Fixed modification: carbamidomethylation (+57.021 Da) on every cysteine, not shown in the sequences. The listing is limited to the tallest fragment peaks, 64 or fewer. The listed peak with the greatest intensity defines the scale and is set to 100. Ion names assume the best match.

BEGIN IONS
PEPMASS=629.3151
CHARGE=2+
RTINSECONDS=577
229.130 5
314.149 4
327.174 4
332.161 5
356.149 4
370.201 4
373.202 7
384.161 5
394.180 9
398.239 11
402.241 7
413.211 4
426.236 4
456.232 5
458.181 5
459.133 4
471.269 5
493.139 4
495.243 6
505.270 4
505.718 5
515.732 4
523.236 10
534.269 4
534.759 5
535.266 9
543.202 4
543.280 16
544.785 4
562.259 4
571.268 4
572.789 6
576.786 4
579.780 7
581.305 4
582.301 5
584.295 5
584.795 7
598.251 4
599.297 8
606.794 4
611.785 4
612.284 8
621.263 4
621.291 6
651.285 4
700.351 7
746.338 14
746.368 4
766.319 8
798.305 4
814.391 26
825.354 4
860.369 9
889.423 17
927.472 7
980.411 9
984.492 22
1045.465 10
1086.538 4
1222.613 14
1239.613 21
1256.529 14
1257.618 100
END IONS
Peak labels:
373.202  y(3)
599.297  y(5)
700.351  y(6)
814.391  y(7)
927.472  y(8)
984.492  y(9)
543.280  y(10) 2+
534.269  y(10)-H2O 2+
534.759  y(10)-NH3 2+
584.795  y(11)-H2O 2+
426.236  b(5)-H2O
1257.618  precursor
Call: ATTGLNTPEEPK
Reliability: fairly high, 90%
Chemical formula: C53H88N14O21 | Calculated monoisotopic mass: 1256.6248 Da | Error: -7.3 ppm | Explained intensity: 39% | Bond coverage: 7 of 11 | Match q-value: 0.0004 | Protein: DUB-associated factor 1 (DUF1, Q99247) | Organism: Saccharomyces cerevisiae | Observed mass: 1256.616 Da | Residues whose order the peaks leave open: A1-T2, P8-E9, E10-K12

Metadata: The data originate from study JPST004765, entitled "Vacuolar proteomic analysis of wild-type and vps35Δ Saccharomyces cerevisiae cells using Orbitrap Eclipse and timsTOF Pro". Species of origin: Saccharomyces cerevisiae. Conditions of this sample: strain: BY4741; material: isolated vacuoles; genotype: wild type; time: stationary phase. Cleaved with trypsin.